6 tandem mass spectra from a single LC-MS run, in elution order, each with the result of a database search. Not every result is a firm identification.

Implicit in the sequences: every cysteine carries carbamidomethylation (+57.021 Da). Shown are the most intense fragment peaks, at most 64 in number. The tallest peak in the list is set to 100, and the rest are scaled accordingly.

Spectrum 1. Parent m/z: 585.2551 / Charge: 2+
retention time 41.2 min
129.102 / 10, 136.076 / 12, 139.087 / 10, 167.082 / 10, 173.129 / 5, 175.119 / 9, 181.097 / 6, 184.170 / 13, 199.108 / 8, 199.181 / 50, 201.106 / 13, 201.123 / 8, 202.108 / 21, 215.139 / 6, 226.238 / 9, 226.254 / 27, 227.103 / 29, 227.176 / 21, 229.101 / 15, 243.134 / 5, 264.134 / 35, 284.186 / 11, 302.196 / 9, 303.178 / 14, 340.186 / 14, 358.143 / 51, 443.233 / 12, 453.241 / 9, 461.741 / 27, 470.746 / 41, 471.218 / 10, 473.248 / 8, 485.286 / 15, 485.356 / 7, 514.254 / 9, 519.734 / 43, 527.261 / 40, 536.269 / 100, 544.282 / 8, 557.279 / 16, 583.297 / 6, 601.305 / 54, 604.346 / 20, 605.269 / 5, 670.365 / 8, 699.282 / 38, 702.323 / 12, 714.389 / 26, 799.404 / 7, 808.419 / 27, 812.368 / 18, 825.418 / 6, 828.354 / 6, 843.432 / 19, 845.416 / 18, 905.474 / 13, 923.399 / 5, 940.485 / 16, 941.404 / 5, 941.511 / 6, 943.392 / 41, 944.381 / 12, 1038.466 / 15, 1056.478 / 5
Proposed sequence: MPEIGATS[Phospho]QR [0.75]; or MPEIGAT[Phospho]SQR [0.25]
Localization is not certain.
Peak assignments, taking the likeliest candidate:
129.102 / 10 n/a, 136.076 / 12 n/a, 139.087 / 10 n/a, 167.082 / 10 n/a, 173.129 / 5 n/a, 175.119 / 9 y1, 181.097 / 6 n/a, 184.170 / 13 n/a, 199.108 / 8 internal-PE-CO, 199.181 / 50 n/a, 201.106 / 13 a2, 201.123 / 8 n/a, 202.108 / 21 n/a, 215.139 / 6 internal-EI-CO, 226.238 / 9 n/a, 226.254 / 27 n/a, 227.103 / 29 internal-PE, 227.176 / 21 n/a, 229.101 / 15 b2, 243.134 / 5 internal-EI, 264.134 / 35 n/a, 284.186 / 11 n/a, 302.196 / 9 n/a, 303.178 / 14 y2, 340.186 / 14 internal-PEI, 358.143 / 51 b3, 443.233 / 12 n/a, 453.241 / 9 n/a, 461.741 / 27 n/a, 470.746 / 41 y9-H3PO4++, 471.218 / 10 n/a, 473.248 / 8 y4-H3PO4, 485.286 / 15 n/a, 485.356 / 7 n/a, 514.254 / 9 n/a, 519.734 / 43 y9++, 527.261 / 40 n/a, 536.269 / 100 p-H3PO4++, 544.282 / 8 y5-H3PO4, 557.279 / 16 n/a, 583.297 / 6 n/a, 601.305 / 54 y6-H3PO4, 604.346 / 20 n/a, 605.269 / 5 n/a, 670.365 / 8 n/a, 699.282 / 38 y6, 702.323 / 12 n/a, 714.389 / 26 y7-H3PO4, 799.404 / 7 n/a, 808.419 / 27 n/a, 812.368 / 18 y7, 825.418 / 6 n/a, 828.354 / 6 n/a, 843.432 / 19 y8-H3PO4, 845.416 / 18 n/a, 905.474 / 13 n/a, 923.399 / 5 y8-H2O, 940.485 / 16 y9-H3PO4, 941.404 / 5 y8, 941.511 / 6 n/a, 943.392 / 41 n/a, 944.381 / 12 n/a, 1038.466 / 15 y9, 1056.478 / 5 n/a

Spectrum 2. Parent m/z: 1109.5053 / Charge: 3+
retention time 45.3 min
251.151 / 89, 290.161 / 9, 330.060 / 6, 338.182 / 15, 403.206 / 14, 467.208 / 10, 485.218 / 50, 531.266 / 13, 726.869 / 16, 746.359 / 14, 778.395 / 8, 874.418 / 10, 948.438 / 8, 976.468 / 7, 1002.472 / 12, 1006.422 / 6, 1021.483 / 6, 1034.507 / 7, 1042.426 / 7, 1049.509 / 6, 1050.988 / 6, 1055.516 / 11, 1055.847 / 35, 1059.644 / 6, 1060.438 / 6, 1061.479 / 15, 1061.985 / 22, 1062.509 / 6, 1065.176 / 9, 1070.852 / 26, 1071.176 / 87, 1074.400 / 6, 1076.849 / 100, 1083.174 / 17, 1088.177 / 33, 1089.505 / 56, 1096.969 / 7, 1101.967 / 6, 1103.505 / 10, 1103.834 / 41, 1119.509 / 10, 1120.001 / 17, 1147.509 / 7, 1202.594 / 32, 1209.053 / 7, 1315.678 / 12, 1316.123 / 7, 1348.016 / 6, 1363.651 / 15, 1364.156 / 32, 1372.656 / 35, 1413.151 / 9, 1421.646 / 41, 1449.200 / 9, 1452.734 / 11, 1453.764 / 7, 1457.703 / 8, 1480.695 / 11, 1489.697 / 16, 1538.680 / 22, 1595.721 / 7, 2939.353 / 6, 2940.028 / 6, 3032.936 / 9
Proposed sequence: HISM[Oxidation]PPVQQSSS[Phospho]QQQDHLLSQQSQQNNR [0.35]; or HISM[Oxidation]PPVQQSS[Phospho]SQQQDHLLSQQSQQNNR [0.30]; or HISM[Oxidation]PPVQQS[Phospho]SSQQQDHLLSQQSQQNNR [0.30]
Localization is not certain.
Peak assignments, taking the likeliest candidate:
251.151 / 89 b2, 290.161 / 9 n/a, 330.060 / 6 n/a, 338.182 / 15 b3, 403.206 / 14 y3, 467.208 / 10 b4-H2O, 485.218 / 50 b4, 531.266 / 13 y4, 726.869 / 16 y12++, 746.359 / 14 y6, 778.395 / 8 b7, 874.418 / 10 y7, 948.438 / 8 n/a, 976.468 / 7 y16++, 1002.472 / 12 y8, 1006.422 / 6 b17++, 1021.483 / 6 n/a, 1034.507 / 7 b9, 1042.426 / 7 n/a, 1049.509 / 6 n/a, 1050.988 / 6 n/a, 1055.516 / 11 n/a, 1055.847 / 35 n/a, 1059.644 / 6 n/a, 1060.438 / 6 n/a, 1061.479 / 15 n/a, 1061.985 / 22 n/a, 1062.509 / 6 n/a, 1065.176 / 9 n/a, 1070.852 / 26 n/a, 1071.176 / 87 n/a, 1074.400 / 6 n/a, 1076.849 / 100 p-H3PO4+++, 1083.174 / 17 n/a, 1088.177 / 33 p-CH4SO+++, 1089.505 / 56 y9, 1096.969 / 7 n/a, 1101.967 / 6 n/a, 1103.505 / 10 n/a, 1103.834 / 41 p-NH3+++, 1119.509 / 10 b19++, 1120.001 / 17 b19++ M+1, 1147.509 / 7 n/a, 1202.594 / 32 y10, 1209.053 / 7 n/a, 1315.678 / 12 y11, 1316.123 / 7 n/a, 1348.016 / 6 n/a, 1363.651 / 15 n/a, 1364.156 / 32 n/a, 1372.656 / 35 y24-H3PO4++, 1413.151 / 9 y24-NH3++, 1421.646 / 41 y24++, 1449.200 / 9 n/a, 1452.734 / 11 y12, 1453.764 / 7 n/a, 1457.703 / 8 n/a, 1480.695 / 11 n/a, 1489.697 / 16 y26-H3PO4++, 1538.680 / 22 y26++, 1595.721 / 7 n/a, 2939.353 / 6 n/a, 2940.028 / 6 n/a, 3032.936 / 9 n/a

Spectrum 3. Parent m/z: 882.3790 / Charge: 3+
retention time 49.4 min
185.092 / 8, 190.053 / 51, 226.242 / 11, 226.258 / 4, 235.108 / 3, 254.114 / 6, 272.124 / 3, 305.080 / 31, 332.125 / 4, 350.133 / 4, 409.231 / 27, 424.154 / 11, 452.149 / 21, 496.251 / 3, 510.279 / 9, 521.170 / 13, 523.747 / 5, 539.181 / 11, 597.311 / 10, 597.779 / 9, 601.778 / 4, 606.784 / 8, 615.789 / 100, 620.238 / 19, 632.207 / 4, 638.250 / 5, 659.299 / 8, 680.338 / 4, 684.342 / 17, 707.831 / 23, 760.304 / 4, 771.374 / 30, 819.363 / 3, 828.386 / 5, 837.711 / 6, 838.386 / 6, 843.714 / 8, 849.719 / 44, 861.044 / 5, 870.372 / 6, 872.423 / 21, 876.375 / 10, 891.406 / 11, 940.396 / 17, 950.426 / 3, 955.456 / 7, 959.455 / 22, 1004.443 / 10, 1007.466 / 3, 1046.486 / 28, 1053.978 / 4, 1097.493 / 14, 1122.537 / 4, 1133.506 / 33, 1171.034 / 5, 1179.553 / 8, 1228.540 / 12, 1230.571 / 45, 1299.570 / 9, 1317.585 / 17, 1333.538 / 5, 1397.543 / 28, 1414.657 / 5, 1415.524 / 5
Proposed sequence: [Acetyl]-M[Oxidation]DFSVKPSGGS[Phospho]PSPSSSTSSSTPHR [0.95]
Mods: acetylation on the N-terminus, oxidation on M1 and phosphorylation on S11; Backbone bonds with an ion: 18 of 24
Peak assignments:
185.092 / 8 internal-PS, 190.053 / 51 b1, 226.242 / 11 n/a, 226.258 / 4 n/a, 235.108 / 3 internal-FS, 254.114 / 6 internal-SPS-H2O, 272.124 / 3 internal-SPS, 305.080 / 31 b2, 332.125 / 4 internal-DFS-H2O, 350.133 / 4 internal-DFS, 409.231 / 27 y3, 424.154 / 11 a3, 452.149 / 21 b3, 496.251 / 3 n/a, 510.279 / 9 y4, 521.170 / 13 b4-H2O, 523.747 / 5 y10++, 539.181 / 11 b4, 597.311 / 10 y5, 597.779 / 9 n/a, 601.778 / 4 n/a, 606.784 / 8 y12-H2O++, 615.789 / 100 y12++, 620.238 / 19 b5-H2O, 632.207 / 4 n/a, 638.250 / 5 b5, 659.299 / 8 y13++, 680.338 / 4 n/a, 684.342 / 17 y6, 707.831 / 23 y14++, 760.304 / 4 n/a, 771.374 / 30 y7, 819.363 / 3 y24+++, 828.386 / 5 n/a, 837.711 / 6 n/a, 838.386 / 6 n/a, 843.714 / 8 n/a, 849.719 / 44 p-H3PO4+++, 861.044 / 5 p-CH4SO+++, 870.372 / 6 n/a, 872.423 / 21 y8, 876.375 / 10 p-H2O+++, 891.406 / 11 y19-H3PO4++, 940.396 / 17 y19++, 950.426 / 3 b8, 955.456 / 7 y20-H3PO4++, 959.455 / 22 y9, 1004.443 / 10 y20++, 1007.466 / 3 n/a, 1046.486 / 28 y10, 1053.978 / 4 y21++, 1097.493 / 14 y22++, 1122.537 / 4 n/a, 1133.506 / 33 n/a, 1171.034 / 5 y23++, 1179.553 / 8 y24-H3PO4++, 1228.540 / 12 y24++, 1230.571 / 45 y12, 1299.570 / 9 n/a, 1317.585 / 17 n/a, 1333.538 / 5 n/a, 1397.543 / 28 b13-H2O, 1414.657 / 5 y14, 1415.524 / 5 n/a

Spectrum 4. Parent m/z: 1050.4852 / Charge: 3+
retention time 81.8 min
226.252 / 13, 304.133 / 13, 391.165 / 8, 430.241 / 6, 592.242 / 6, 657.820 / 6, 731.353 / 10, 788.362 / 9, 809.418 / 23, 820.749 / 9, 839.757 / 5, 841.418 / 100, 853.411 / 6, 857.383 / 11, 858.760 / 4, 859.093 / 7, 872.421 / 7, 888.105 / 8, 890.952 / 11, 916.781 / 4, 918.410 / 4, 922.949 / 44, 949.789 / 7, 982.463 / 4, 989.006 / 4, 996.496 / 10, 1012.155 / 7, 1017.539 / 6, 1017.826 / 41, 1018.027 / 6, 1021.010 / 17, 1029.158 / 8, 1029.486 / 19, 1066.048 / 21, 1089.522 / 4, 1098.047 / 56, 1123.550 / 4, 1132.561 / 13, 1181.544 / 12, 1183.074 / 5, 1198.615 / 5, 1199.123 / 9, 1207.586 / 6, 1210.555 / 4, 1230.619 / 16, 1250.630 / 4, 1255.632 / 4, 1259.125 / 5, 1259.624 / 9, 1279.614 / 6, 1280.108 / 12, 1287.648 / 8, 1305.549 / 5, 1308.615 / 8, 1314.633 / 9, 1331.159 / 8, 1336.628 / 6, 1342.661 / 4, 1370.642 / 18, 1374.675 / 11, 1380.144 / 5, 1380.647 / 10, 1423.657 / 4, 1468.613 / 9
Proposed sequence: GM[Oxidation]VSSGGPVS[Phospho]PGPVYPGGRPGAGGLMPGM[Oxidation]PGTR [0.85]; or GM[Oxidation]VSSGGPVS[Phospho]PGPVYPGGRPGAGGLM[Oxidation]PGMPGTR [0.05]
Localization is not certain.
Mods: oxidation on M2, phosphorylation on S10 and oxidation on M29; Backbone bonds with an ion: 14 of 32
Peak assignments, taking the likeliest candidate:
226.252 / 13 n/a, 304.133 / 13 b3, 391.165 / 8 b4, 430.241 / 6 y4, 592.242 / 6 b7, 657.820 / 6 y14++, 731.353 / 10 y7, 788.362 / 9 b9, 809.418 / 23 y18-CH4SO++, 820.749 / 9 n/a, 839.757 / 5 n/a, 841.418 / 100 y18++, 853.411 / 6 n/a, 857.383 / 11 b10-H3PO4, 858.760 / 4 n/a, 859.093 / 7 n/a, 872.421 / 7 n/a, 888.105 / 8 n/a, 890.952 / 11 y19-CH4SO++, 916.781 / 4 n/a, 918.410 / 4 b19++, 922.949 / 44 y19++, 949.789 / 7 n/a, 982.463 / 4 y31+++, 989.006 / 4 y21-CH4SO++, 996.496 / 10 n/a, 1012.155 / 7 n/a, 1017.539 / 6 n/a, 1017.826 / 41 p-H3PO4+++, 1018.027 / 6 n/a, 1021.010 / 17 y21++, 1029.158 / 8 p-CH4SO+++, 1029.486 / 19 p-CH4SO+++ M+1, 1066.048 / 21 y23-CH4SO++, 1089.522 / 4 y11, 1098.047 / 56 y23++, 1123.550 / 4 n/a, 1132.561 / 13 y24-H3PO4++, 1181.544 / 12 y24++, 1183.074 / 5 n/a, 1198.615 / 5 n/a, 1199.123 / 9 n/a, 1207.586 / 6 b14-H3PO4, 1210.555 / 4 n/a, 1230.619 / 16 y26-H3PO4++, 1250.630 / 4 y14-CH4SO, 1255.632 / 4 n/a, 1259.125 / 5 y27-H3PO4++, 1259.624 / 9 y27-H3PO4++ M+1, 1279.614 / 6 y26++, 1280.108 / 12 y26++ M+1, 1287.648 / 8 y28-H3PO4++, 1305.549 / 5 b14, 1308.615 / 8 n/a, 1314.633 / 9 y14, 1331.159 / 8 y29-H3PO4++, 1336.628 / 6 y28++, 1342.661 / 4 n/a, 1370.642 / 18 b15-H3PO4, 1374.675 / 11 y30-H3PO4++, 1380.144 / 5 y29++, 1380.647 / 10 y29++ M+1, 1423.657 / 4 y30++, 1468.613 / 9 b15

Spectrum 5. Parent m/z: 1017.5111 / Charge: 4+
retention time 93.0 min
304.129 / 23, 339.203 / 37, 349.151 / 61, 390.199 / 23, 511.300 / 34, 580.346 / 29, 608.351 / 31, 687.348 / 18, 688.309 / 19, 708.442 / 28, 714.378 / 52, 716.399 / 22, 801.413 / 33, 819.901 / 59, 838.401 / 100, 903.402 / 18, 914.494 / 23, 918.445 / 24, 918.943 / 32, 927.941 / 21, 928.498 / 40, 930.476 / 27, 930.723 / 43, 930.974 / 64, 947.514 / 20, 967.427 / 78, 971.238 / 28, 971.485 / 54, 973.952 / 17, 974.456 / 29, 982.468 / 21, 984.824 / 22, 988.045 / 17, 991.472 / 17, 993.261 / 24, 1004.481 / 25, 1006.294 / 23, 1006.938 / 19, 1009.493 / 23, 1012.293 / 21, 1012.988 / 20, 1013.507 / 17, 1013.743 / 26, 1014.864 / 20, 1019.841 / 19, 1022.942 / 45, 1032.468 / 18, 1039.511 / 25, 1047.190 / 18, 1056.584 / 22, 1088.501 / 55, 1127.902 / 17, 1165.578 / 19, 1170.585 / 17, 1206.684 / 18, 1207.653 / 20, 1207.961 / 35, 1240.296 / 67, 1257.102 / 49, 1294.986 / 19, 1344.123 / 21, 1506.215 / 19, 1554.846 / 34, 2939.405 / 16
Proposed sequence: ANYPLQQLKPGAVSSPQLLQGAS[Phospho]PQM[Oxidation]SQHLSPQVDQK [0.90]
Mods: phosphorylation on S23 and oxidation on M26; Backbone bonds with an ion: 15 of 36
Peak assignments:
304.129 / 23 n/a, 339.203 / 37 internal-PLQ, 349.151 / 61 b3, 390.199 / 23 y3, 511.300 / 34 n/a, 580.346 / 29 internal-PLQQL, 608.351 / 31 n/a, 687.348 / 18 b6, 688.309 / 19 n/a, 708.442 / 28 internal-PLQQLK, 714.378 / 52 y6, 716.399 / 22 n/a, 801.413 / 33 y7, 819.901 / 59 y14++, 838.401 / 100 y22+++, 903.402 / 18 y15++, 914.494 / 23 y8, 918.445 / 24 y17-H3PO4++, 918.943 / 32 y17-H3PO4++ M+1, 927.941 / 21 n/a, 928.498 / 40 b8, 930.476 / 27 y34++++, 930.723 / 43 y34++++ M+1, 930.974 / 64 y34++++ M+2, 947.514 / 20 n/a, 967.427 / 78 y17++, 971.238 / 28 y35++++, 971.485 / 54 y35++++ M+1, 973.952 / 17 n/a, 974.456 / 29 n/a, 982.468 / 21 y18-H3PO4++, 984.824 / 22 n/a, 988.045 / 17 n/a, 991.472 / 17 n/a, 993.261 / 24 n/a, 1004.481 / 25 y28+++, 1006.294 / 23 n/a, 1006.938 / 19 n/a, 1009.493 / 23 n/a, 1012.293 / 21 n/a, 1012.988 / 20 n/a, 1013.507 / 17 n/a, 1013.743 / 26 n/a, 1014.864 / 20 n/a, 1019.841 / 19 n/a, 1022.942 / 45 y18-NH3++, 1032.468 / 18 n/a, 1039.511 / 25 n/a, 1047.190 / 18 y29+++, 1056.584 / 22 b9, 1088.501 / 55 n/a, 1127.902 / 17 n/a, 1165.578 / 19 n/a, 1170.585 / 17 n/a, 1206.684 / 18 n/a, 1207.653 / 20 n/a, 1207.961 / 35 y33+++, 1240.296 / 67 y34+++, 1257.102 / 49 y22++, 1294.986 / 19 n/a, 1344.123 / 21 y24++, 1506.215 / 19 y28++, 1554.846 / 34 b15, 2939.405 / 16 n/a

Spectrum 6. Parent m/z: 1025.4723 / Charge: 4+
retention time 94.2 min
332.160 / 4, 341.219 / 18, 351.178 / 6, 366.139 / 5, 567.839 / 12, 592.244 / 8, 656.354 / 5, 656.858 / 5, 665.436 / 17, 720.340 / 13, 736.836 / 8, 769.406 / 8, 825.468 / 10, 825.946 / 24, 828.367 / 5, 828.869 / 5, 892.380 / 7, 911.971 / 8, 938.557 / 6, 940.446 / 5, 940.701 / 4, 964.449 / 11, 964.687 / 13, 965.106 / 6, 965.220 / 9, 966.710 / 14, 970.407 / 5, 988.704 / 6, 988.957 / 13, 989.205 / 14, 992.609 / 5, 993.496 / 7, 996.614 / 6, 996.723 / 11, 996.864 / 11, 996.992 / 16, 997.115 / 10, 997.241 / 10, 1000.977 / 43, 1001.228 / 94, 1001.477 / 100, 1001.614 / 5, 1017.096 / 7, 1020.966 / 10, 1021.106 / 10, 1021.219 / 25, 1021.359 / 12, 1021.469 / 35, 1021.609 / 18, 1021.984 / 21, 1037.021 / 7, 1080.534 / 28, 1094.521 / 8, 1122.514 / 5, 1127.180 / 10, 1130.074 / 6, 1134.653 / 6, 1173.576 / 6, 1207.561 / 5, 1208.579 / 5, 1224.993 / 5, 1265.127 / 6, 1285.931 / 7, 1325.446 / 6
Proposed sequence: FPSMEKPQFDHQNS[Phospho]SVSSYGDLPELQRPETSPLDR [0.80]; or FPSMEKPQFDHQNSS[Phospho]VSSYGDLPELQRPETSPLDR [0.10]
Localization is not certain.
Peak assignments, taking the likeliest candidate:
332.160 / 4 b3, 341.219 / 18 n/a, 351.178 / 6 n/a, 366.139 / 5 n/a, 567.839 / 12 n/a, 592.244 / 8 b5, 656.354 / 5 y11++, 656.858 / 5 y11++ M+1, 665.436 / 17 n/a, 720.340 / 13 b6, 736.836 / 8 b12++, 769.406 / 8 y13++, 825.468 / 10 n/a, 825.946 / 24 y14++, 828.367 / 5 b14-H3PO4++, 828.869 / 5 b14-H3PO4++ M+1, 892.380 / 7 n/a, 911.971 / 8 y16++, 938.557 / 6 n/a, 940.446 / 5 n/a, 940.701 / 4 n/a, 964.449 / 11 n/a, 964.687 / 13 n/a, 965.106 / 6 n/a, 965.220 / 9 n/a, 966.710 / 14 n/a, 970.407 / 5 b16++, 988.704 / 6 y34++++, 988.957 / 13 y34++++ M+1, 989.205 / 14 y34++++ M+2, 992.609 / 5 n/a, 993.496 / 7 y17++, 996.614 / 6 n/a, 996.723 / 11 n/a, 996.864 / 11 n/a, 996.992 / 16 n/a, 997.115 / 10 n/a, 997.241 / 10 n/a, 1000.977 / 43 p-H3PO4++++, 1001.228 / 94 p-H3PO4++++ M+1, 1001.477 / 100 p-H3PO4++++ M+2, 1001.614 / 5 n/a, 1017.096 / 7 n/a, 1020.966 / 10 p-H2O++++, 1021.106 / 10 n/a, 1021.219 / 25 p-NH3++++, 1021.359 / 12 n/a, 1021.469 / 35 p-NH3++++ M+1, 1021.609 / 18 n/a, 1021.984 / 21 n/a, 1037.021 / 7 y18++, 1080.534 / 28 y19++, 1094.521 / 8 n/a, 1122.514 / 5 n/a, 1127.180 / 10 y29+++, 1130.074 / 6 y20++, 1134.653 / 6 n/a, 1173.576 / 6 y21++, 1207.561 / 5 b10, 1208.579 / 5 n/a, 1224.993 / 5 b21++, 1265.127 / 6 y23-H3PO4++, 1285.931 / 7 n/a, 1325.446 / 6 n/a

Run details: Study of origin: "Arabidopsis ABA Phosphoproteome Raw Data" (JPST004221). Biological source: Arabidopsis thaliana. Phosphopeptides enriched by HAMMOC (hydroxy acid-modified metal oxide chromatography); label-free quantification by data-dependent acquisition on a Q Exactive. Protease used: trypsin. Tandem mass spectra were obtained on Q Exactive by means of HCD fragmentation.